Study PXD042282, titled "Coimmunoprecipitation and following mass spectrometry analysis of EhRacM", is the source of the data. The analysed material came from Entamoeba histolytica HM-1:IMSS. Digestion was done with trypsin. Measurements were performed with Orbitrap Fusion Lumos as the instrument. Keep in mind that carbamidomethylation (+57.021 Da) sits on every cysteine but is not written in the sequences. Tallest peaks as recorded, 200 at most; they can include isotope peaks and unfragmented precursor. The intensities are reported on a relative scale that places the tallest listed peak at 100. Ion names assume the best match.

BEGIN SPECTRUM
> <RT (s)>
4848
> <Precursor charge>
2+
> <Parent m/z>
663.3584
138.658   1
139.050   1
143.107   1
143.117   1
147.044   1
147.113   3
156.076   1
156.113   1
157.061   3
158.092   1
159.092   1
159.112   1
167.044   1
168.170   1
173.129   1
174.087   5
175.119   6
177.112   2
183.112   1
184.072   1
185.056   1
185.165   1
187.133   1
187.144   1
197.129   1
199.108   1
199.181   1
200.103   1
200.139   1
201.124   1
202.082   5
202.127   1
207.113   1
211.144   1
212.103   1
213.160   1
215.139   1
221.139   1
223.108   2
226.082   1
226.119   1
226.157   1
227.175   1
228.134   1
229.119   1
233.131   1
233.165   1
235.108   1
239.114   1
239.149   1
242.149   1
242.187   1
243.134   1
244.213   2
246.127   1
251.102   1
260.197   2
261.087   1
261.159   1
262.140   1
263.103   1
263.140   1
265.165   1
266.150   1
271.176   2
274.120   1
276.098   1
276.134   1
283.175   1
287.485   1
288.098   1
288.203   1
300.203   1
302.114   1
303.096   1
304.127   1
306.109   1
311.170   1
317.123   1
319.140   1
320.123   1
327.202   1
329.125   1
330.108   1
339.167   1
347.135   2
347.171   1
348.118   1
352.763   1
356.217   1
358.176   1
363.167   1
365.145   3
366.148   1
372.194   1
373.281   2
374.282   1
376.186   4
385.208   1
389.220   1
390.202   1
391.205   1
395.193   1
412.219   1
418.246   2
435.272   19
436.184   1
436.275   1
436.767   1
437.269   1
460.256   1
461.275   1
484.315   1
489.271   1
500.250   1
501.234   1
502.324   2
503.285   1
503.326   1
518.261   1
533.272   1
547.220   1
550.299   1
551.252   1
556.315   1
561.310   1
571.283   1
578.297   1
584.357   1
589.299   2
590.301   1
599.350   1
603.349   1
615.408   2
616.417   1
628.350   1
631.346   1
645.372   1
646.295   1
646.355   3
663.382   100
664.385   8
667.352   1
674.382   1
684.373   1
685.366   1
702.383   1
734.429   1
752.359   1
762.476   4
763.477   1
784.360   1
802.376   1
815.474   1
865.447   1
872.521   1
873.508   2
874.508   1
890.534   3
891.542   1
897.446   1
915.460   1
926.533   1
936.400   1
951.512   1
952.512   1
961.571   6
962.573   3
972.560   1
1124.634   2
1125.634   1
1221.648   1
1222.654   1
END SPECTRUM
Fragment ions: {"147.113": "y1 +K", "260.197": "y2 +L", "373.281": "y3 +I", "502.324": "y4 +E", "615.408": "y5 +L", "762.476": "y6 +F", "890.534": "y7 +Q", "961.571": "y8 +A", "1124.634": "y9 +Y", "202.082": "b2 +NS", "365.145": "b3 +Y", "436.184": "b4 +A", "242.187": "y2-H2O", "484.315": "y4-H2O", "872.521": "y7-H2O", "873.508": "y7-NH3", "436.767": "y7-H2O++", "184.072": "b2-H2O", "185.056": "b2-NH3", "347.135": "b3-H2O", "348.118": "b3-NH3", "547.220": "b5-NH3", "174.087": "a2", "347.171": "int. AQF", "356.217": "int. LEI", "363.167": "int. YAQ", "372.194": "int. FLE-H2O", "389.220": "int. QFL", "390.202": "int. FLE", "460.256": "int. AQFL", "503.285": "int. FLEI", "518.261": "int. QFLE", "366.148": "b3 isotope", "374.282": "y3 isotope", "391.205": "int. FLE isotope", "437.269": "y7-H2O++ isotope", "503.326": "y4 isotope", "616.417": "y5 isotope", "763.477": "y6 isotope", "874.508": "y7-NH3 isotope", "891.542": "y7 isotope", "962.573": "y8 isotope", "1125.634": "y9 isotope"}
Putative peptide: NSYAQFLEILK
ID confidence: confident
Monoisotopic mass: 1324.7027 Da
Precursor mass error: -0.3 ppm
Explained intensity: 24%
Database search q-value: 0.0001